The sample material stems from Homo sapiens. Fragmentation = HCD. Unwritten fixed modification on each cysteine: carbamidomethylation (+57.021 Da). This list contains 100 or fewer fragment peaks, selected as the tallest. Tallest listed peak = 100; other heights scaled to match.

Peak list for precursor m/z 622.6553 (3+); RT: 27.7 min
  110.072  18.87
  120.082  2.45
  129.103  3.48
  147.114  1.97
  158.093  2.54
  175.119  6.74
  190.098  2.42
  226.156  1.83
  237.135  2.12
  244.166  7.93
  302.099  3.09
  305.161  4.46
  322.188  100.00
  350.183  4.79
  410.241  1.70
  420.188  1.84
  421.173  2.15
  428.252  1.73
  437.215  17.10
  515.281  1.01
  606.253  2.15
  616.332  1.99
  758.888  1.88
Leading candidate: [Acetyl]-AVHPVRDYAAQTSPSPK (prob. 90%)
Mods: acetylation on the N-terminus; Precursor error: +0.5 ppm; Matched intensity: 78%; Order not shown by the fragments: A1-H3, P4-Q11, P14-S15
Interpreted peaks:
  322.188 a3
  110.072 imm(H)
  244.166 y2
  350.183 b3
  129.103 y1-H2O
  421.173 internal DYAA
  237.135 internal VH
  616.332 y6
  147.114 y1
  758.888 y14(2+)
  226.156 y2-H2O
  428.252 y4
  410.241 y4-H2O
  515.281 y5